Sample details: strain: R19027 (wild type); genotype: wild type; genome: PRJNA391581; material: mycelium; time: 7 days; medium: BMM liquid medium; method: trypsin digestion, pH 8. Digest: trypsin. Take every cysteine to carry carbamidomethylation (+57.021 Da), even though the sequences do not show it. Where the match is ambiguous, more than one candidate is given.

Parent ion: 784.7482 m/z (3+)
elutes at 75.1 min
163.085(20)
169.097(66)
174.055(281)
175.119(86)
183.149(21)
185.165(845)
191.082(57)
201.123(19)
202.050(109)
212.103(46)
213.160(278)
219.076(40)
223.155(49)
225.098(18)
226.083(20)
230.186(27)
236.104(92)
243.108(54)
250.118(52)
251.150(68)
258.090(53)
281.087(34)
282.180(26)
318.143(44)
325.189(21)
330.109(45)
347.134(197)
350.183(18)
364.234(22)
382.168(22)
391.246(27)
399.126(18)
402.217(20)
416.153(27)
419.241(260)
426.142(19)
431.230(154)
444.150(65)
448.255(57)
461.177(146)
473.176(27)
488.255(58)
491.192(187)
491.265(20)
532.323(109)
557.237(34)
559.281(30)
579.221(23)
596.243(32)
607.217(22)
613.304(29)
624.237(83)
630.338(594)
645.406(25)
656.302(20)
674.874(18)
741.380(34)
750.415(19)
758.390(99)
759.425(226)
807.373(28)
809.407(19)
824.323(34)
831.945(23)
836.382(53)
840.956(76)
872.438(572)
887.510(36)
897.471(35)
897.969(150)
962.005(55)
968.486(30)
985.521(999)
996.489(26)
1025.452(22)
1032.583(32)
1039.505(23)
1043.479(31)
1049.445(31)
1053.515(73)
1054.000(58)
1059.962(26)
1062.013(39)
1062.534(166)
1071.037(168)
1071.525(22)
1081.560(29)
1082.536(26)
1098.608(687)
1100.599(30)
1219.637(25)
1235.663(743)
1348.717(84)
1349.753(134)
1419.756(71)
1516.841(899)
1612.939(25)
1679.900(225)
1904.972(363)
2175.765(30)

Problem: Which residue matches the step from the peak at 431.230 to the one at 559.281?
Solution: Here the gap is 128.051, a match for glutamine (Q) with its residue mass of 128.059.

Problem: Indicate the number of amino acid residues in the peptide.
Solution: Its length is 19 residues.

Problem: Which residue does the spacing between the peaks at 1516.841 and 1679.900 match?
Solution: Delta = 163.059; match: tyrosine (Y) (residue mass 163.063).

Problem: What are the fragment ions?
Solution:
  985.521 y8
  1516.841 y13
  185.165 a2
  1235.663 y10
  1098.608 y9
  630.338 y5
  872.438 y7
  1904.972 y16-NH3
  213.160 b2
  419.241 y3
  1679.900 y14
  347.134 int W(diox)Q
  431.230 b3
  461.177 int W(diox)QN
  532.323 int PALHI
  758.390 y6
  175.119 y1
  624.237 int W(diox)QNY
  251.150 int LH
  169.097 int PA
  243.108 int QN
  836.382 b6
  223.155 int LH-CO
  212.103 int PN
  318.143 int VW(diox)
  1062.013 y17-NH3^2
  897.471 y15^2
  741.380 y6-NH3
  559.281 b4
  968.486 y8-NH3
  1081.560 y9-NH3
  613.304 y5-NH3
  282.180 int PAL
  645.406 int PALHIL
  831.945 y14-NH3^2
  364.234 int LHI
  402.217 y3-NH3
  656.302 b5-NH3
  750.415 y13-NH3^2
  674.874 y11^2

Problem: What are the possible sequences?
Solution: {"LVW(diox)QNYPALHILNQPNPFR": 0.90}